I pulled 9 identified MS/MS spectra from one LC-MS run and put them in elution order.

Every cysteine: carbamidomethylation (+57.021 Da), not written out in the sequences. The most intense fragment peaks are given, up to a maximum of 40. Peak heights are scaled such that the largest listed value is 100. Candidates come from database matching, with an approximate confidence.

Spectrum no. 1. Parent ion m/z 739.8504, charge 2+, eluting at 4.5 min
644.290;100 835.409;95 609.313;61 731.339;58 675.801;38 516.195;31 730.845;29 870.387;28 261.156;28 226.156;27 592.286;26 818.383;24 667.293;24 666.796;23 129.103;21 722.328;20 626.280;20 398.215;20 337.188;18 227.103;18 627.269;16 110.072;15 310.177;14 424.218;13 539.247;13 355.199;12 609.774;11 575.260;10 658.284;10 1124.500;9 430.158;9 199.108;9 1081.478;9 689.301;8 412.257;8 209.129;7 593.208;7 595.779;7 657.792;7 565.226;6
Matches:
1) KPESSDPEPNHNK, high, 99%
Assigned peaks:
ion	m/z
imm. H	110.072
y(1)-H2O	129.103
PE-CO internal	199.108
b(2)-NH3	209.129
b(2)	226.156
PE internal	227.103
y(2)	261.156
b(3)-H2O	337.188
b(3)	355.199
y(3)	398.215
b(4)-H2O	424.218
PESSD internal	516.195
PEPNH internal	575.260
y(5)-NH3	592.286
y(5)	609.313
b(11)²⁺	609.774
b(6)-H2O	626.280
y(11)²⁺	627.269
b(6)	644.290
b(12)-H2O²⁺	657.792
b(12)-NH3²⁺	658.284
b(12)²⁺	666.796
y(12)-NH3²⁺	667.293
y(12)²⁺	675.801
PEPNHN internal	689.301
prec-H2O²⁺	730.845
prec-NH3²⁺	731.339
y(7)-NH3	818.383
y(7)	835.409
b(8)	870.387
b(10)	1081.478
y(10)	1124.500

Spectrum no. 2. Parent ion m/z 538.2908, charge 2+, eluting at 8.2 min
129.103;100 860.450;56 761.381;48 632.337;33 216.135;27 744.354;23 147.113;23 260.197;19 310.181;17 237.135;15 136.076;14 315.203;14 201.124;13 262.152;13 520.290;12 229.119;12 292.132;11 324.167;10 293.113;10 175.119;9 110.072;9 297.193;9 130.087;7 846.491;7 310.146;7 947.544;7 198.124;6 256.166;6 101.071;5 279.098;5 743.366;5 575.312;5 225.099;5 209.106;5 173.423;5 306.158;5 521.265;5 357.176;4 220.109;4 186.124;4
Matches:
1) SKVEGAIESR, high, 99%
Assigned peaks:
ion	m/z
y(1)	175.119
b(2)-H2O	198.124
VE-CO internal	201.124
b(2)	216.135
VE internal	229.119
y(2)	262.152
b(3)-H2O	297.193
b(3)	315.203
VEGA internal	357.176
y(5)	575.312
y(6)	632.337
y(7)-H2O	743.366
y(7)-NH3	744.354
y(7)	761.381
y(8)	860.450

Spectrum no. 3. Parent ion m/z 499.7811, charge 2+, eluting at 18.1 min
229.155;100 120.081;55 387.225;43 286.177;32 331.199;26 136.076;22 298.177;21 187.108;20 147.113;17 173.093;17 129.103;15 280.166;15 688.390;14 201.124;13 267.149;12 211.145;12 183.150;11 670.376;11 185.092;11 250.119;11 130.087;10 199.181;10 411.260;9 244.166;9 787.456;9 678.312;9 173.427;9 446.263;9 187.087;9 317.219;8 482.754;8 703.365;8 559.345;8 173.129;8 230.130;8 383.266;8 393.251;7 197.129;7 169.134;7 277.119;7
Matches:
1) NPVELEGIK, fairly high, 90%
Assigned peaks:
ion	m/z
y(1)-H2O	129.103
y(1)-NH3	130.087
y(1)	147.113
y(3)	317.219
y(4)	446.263
y(5)	559.345
y(6)-H2O	670.376
y(6)	688.390
y(7)	787.456

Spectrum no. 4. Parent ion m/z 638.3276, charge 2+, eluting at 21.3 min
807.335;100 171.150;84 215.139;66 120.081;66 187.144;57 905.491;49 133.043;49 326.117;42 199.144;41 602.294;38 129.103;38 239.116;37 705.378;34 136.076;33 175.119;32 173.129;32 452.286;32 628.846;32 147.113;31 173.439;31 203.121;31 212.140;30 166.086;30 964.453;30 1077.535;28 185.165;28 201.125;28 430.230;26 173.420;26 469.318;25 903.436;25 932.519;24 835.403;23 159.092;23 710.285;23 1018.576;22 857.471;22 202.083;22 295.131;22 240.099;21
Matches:
1) KLVQPPEGTCF, fairly high, 90%
Assigned peaks:
ion	m/z
imm. F	120.081
imm. C(cam)	133.043
y(1)	166.086
y(2)	326.117
b(4)-NH3	452.286
b(4)	469.318
y(6)	710.285
y(7)	807.335
b(9)-H2O	932.519

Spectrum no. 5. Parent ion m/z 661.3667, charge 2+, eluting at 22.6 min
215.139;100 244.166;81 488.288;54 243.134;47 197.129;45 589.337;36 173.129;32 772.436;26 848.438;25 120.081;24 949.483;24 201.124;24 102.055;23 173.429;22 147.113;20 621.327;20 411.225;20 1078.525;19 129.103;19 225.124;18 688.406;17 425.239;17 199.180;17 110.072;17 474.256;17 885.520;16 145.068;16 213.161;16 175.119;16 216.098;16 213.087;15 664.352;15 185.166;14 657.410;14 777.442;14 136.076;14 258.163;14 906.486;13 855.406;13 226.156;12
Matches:
1) ISSSGLISIESTK, fairly high, 90%
Assigned peaks:
ion	m/z
imm. E	102.055
y(1)-H2O	129.103
y(1)	147.113
a(2)	173.129
b(2)	201.124
y(6)	664.352
y(7)	777.442

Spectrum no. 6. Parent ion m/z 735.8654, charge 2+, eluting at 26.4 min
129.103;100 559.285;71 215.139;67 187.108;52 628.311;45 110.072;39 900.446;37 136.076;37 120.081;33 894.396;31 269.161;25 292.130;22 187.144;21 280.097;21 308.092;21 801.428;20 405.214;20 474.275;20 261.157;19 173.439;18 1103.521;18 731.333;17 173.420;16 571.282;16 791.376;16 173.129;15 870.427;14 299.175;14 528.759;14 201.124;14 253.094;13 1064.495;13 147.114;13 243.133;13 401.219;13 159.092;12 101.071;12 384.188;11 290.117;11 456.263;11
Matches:
1) TRDDILADFYNK, fairly high, 90%
Assigned peaks:
ion	m/z
imm. F	120.081
y(1)-H2O	129.103
imm. Y	136.076
y(1)	147.114
y(2)	261.157
b(8)	900.446

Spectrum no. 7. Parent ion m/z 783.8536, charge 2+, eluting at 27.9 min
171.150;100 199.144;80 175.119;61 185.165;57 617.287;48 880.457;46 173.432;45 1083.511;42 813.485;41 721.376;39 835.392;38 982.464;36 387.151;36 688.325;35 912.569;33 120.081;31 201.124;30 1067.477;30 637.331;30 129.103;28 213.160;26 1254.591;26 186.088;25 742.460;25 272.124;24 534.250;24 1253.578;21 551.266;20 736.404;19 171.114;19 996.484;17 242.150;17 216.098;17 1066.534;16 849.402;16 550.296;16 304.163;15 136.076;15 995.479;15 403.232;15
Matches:
1) DGVDISMSDITNDGK, fairly high, 90%
Assigned peaks:
ion	m/z
y(1)-H2O	129.103
b(3)	272.124
b(4)	387.151
y(5)	534.250
y(8)	849.402
y(10)	1067.477

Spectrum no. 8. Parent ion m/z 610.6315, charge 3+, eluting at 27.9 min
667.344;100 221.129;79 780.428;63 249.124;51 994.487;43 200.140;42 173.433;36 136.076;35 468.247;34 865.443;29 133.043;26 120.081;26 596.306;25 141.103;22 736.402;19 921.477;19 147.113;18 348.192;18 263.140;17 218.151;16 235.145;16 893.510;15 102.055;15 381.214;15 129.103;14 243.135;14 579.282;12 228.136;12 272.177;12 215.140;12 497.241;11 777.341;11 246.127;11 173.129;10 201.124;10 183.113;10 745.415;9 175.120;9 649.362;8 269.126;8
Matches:
1) TFVADGGECLIAQSYAK, high, 99%
Assigned peaks:
ion	m/z
imm. E	102.055
imm. F	120.081
y(1)-H2O	129.103
imm. C(cam)	133.043
imm. Y	136.076
y(1)	147.113
y(2)-H2O	200.140
y(2)-NH3	201.124
y(2)	218.151
a(2)	221.129
b(2)	249.124
b(3)	348.192
y(3)	381.214
y(4)	468.247
y(5)-NH3	579.282
y(5)	596.306
y(6)	667.344
b(8)	777.341
y(7)	780.428
y(8)	893.510

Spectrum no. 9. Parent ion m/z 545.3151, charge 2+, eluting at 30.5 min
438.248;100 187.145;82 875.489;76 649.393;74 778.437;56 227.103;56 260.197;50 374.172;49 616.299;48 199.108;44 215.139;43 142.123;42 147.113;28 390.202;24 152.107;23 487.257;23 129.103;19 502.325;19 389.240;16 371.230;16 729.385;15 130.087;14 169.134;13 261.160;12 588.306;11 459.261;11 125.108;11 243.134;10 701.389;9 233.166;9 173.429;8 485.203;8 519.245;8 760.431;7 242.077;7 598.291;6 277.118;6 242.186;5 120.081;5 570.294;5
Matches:
1) LTPEFLELK, high, 99%
Assigned peaks:
ion	m/z
imm. F	120.081
y(1)-H2O	129.103
y(1)-NH3	130.087
y(1)	147.113
a(2)	187.145
TP internal	199.108
b(2)	215.139
PE internal	227.103
FL-CO internal	233.166
y(2)-H2O	242.186
LE internal	243.134
y(2)	260.197
FL internal	261.160
EF internal	277.118
y(3)-H2O	371.230
PEF internal	374.172
y(3)	389.240
EFL internal	390.202
y(7)²⁺	438.248
PEFL internal	487.257
y(4)	502.325
EFLE internal	519.245
b(5)-H2O	570.294
b(5)	588.306
PEFLE internal	616.299
y(5)	649.393
b(6)	701.389
PEFLEL internal	729.385
y(6)-H2O	760.431
y(6)	778.437
y(7)	875.489

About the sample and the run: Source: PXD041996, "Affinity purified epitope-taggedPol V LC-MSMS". The sample was prepared from Arabidopsis thaliana. RNA polymerase V was affinity purified from an Arabidopsis thaliana T87 cell line stably expressing FLAG-tagged NRPE1 and analysed by LC-MS/MS to confirm its subunit composition, supporting a cryo-EM structure of the Pol V elongation complex bound to KTF1. A single run was acquired. Digestion: trypsin. Acquisition: HCD on Q Exactive.